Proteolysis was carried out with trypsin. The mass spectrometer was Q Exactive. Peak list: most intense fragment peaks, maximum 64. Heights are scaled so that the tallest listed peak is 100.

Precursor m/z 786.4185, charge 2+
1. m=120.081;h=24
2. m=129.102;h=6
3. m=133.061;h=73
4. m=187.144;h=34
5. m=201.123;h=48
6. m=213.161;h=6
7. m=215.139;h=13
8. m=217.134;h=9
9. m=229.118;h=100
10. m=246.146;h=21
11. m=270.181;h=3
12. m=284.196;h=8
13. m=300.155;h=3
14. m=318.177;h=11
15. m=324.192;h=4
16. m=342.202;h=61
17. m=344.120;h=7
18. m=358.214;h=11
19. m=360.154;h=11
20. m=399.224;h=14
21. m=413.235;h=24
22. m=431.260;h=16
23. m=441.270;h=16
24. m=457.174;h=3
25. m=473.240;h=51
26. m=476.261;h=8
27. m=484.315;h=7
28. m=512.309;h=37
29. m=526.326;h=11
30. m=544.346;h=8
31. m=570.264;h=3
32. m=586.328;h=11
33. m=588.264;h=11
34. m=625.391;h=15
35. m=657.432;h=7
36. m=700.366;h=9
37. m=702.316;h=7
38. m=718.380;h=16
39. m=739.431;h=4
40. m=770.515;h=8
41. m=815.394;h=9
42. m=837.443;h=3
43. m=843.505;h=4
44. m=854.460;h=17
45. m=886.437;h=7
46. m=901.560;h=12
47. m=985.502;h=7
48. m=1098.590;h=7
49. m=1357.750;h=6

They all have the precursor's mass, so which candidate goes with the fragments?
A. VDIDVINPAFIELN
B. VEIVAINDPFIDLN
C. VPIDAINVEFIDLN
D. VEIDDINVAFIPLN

It's B: VEIVAINDPFIDLN. The counts of b and y ions that match are 3 for A, 11 for B, 3 for C and 4 for D.

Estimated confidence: 99%
Annotation:
ion	m/z
y1	133.061
y2	246.146
y6	718.380
b2	229.118
b3	342.202
b4	441.270
b5	512.309
b6	625.391
b7	739.431
b8	854.460
b10	1098.590
y6-H2O	700.366
y7-H2O	815.394
b3-H2O	324.192
b8-NH3	837.443
a2	201.123
a5	484.315
int IV	213.161
int IVA	284.196
int PFI	358.214
int DPF	360.154
int DPFI	473.240
immonium F	120.081